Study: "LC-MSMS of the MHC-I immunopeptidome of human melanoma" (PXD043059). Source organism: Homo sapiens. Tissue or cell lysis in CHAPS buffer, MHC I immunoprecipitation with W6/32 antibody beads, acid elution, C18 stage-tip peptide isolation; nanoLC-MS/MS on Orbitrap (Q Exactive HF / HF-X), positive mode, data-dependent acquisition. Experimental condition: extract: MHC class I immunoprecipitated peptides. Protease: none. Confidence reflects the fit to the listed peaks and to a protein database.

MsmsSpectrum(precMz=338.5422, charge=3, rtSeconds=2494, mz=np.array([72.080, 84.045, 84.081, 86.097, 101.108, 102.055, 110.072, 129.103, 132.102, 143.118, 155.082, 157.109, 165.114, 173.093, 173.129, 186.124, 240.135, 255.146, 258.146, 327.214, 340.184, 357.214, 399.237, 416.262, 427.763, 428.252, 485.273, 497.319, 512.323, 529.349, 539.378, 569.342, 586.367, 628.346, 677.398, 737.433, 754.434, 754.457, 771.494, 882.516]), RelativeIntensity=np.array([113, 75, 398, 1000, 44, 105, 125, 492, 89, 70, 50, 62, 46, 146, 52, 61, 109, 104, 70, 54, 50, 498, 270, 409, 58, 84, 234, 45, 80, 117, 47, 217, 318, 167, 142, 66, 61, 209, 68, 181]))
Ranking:
- KEVAGLRQL, 0.99
Mods: none
Monoisotopic mass: 1012.6029 Da
Precursor mass error: +1.8 ppm
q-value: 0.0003
Protein's organism: Homo sapiens
Annotation:
86.097 → immonium L/I
357.214 → b(3)+
416.262 → y(3)+
84.081 → immonium K-NH3
586.367 → y(5)+
399.237 → y(3)-NH3+
485.273 → b(5)+
569.342 → y(5)-NH3+
754.457 → b(7)+
882.516 → b(8)+
529.349 → y(4)+
72.080 → immonium V
240.135 → b(2)-H2O+
102.055 → immonium E
132.102 → y(1)+
428.252 → b(4)+
512.323 → y(4)-NH3+
84.045 → immonium E-H2O
258.146 → b(2)+
737.433 → b(7)-NH3+
327.214 → int. GLR
340.184 → b(3)-NH3+
101.108 → a(1)+